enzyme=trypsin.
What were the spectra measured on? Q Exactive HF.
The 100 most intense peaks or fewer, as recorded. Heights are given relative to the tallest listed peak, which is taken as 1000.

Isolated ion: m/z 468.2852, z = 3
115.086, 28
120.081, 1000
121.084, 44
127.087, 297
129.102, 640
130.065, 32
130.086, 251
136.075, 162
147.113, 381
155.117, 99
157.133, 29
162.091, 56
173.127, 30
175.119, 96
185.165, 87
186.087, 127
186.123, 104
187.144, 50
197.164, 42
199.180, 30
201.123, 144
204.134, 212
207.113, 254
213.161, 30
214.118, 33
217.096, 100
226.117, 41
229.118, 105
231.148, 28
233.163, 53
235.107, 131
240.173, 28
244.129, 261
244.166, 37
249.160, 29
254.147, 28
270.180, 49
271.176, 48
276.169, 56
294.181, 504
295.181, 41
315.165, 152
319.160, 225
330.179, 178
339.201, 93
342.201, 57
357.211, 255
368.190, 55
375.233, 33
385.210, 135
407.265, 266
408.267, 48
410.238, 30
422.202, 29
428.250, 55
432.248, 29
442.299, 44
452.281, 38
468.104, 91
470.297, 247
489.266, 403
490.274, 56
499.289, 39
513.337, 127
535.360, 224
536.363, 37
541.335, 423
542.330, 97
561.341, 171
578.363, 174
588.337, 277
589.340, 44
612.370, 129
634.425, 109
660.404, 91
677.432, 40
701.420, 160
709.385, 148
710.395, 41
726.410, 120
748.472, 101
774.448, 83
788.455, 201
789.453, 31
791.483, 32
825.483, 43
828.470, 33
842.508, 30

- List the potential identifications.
  KDLLAANVK(carb)IFK 90%

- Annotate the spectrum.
  imm. F 120.081, y1-H2O 129.102, y2 294.181, b5 541.335, y1 147.113, y3 407.265, b2 244.129, b3 357.211, y1-NH3 130.086, b4 470.297, y3(2+) 204.134, y4 578.363, y4-NH3 561.341, b7-NH3 709.385, internal DL-CO 201.123, b6 612.370, internal AN 186.087, a5 513.337, b7 726.410, internal DL 229.118, internal NV-CO 186.123, b3-H2O 339.201, y5-NH3 660.404, y6-NH3 774.448, internal DLL 342.201, y2-H2O 276.169, y3 iso1 408.267, internal VK(carb) 271.176, imm. F iso1 121.084, a4 442.299, b8 825.483, y2 iso1 295.181, b2-H2O 226.117, y5 677.432, b4-H2O 452.281, internal NV 214.118, y6 791.483